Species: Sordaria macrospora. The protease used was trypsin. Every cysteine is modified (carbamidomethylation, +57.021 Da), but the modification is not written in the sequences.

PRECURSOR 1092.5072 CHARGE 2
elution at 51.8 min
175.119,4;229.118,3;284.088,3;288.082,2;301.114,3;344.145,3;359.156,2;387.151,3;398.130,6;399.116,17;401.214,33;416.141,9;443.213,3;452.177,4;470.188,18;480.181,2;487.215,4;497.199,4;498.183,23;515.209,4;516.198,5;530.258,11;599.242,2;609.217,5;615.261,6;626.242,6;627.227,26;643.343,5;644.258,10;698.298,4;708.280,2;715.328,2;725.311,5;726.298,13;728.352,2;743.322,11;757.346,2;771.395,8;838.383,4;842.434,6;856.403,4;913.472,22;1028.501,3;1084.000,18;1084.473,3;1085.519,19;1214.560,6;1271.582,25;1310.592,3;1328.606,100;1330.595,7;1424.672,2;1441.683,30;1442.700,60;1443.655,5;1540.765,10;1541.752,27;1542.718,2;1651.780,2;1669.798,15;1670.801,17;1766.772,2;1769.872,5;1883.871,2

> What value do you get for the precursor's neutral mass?
The value is 2183.000 Da, the product of (m/z − 1.00728) and 2.

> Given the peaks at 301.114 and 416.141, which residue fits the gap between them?
Difference 115.027, in line with aspartate (D) (residue mass 115.027).

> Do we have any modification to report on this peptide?
Negative.

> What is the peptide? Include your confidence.
QGDDVEVIGGEGDAAQLEPER
ID confidence: 99%
Runners-up: -

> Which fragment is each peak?
* 175.119 = y1
* 229.118 = int. VE
* 284.088 = b3-NH3
* 288.082 = int. GDD
* 301.114 = b3
* 344.145 = int. DVE
* 387.151 = int. GDDV
* 398.130 = b4-H2O
* 399.116 = b4-NH3
* 401.214 = y3
* 416.141 = b4
* 443.213 = int. DVEV
* 487.215 = a5
* 497.199 = b5-H2O
* 498.183 = b5-NH3
* 515.209 = b5
* 530.258 = y4
* 626.242 = b6-H2O
* 627.227 = b6-NH3
* 643.343 = y5
* 644.258 = b6
* 715.328 = a7
* 725.311 = b7-H2O
* 726.298 = b7-NH3
* 743.322 = b7
* 771.395 = y6
* 838.383 = b8-H2O
* 842.434 = y7
* 856.403 = b8
* 913.472 = y8
* 1028.501 = y9
* 1084.000 = p-NH3 2+
* 1085.519 = y10
* 1214.560 = y11
* 1271.582 = y12
* 1310.592 = y13-H2O
* 1328.606 = y13
* 1424.672 = y14-NH3
* 1441.683 = y14
* 1540.765 = y15
* 1651.780 = y16-H2O
* 1669.798 = y16
* 1670.801 = y16 isotope
* 1766.772 = b18-NH3
* 1883.871 = y18

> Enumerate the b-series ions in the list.
b3, b4, b5, b6, b7 and b8.

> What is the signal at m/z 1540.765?
m/z 1540.765 corresponds to y15, i.e. the last 15 residues (VIGGEGDAAQLEPER), charge 1+.

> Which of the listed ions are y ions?
y1, y3, y4, y5, y6, y7, y8, y9, y10, y11, y12, y13, y14, y15, y16 and y18.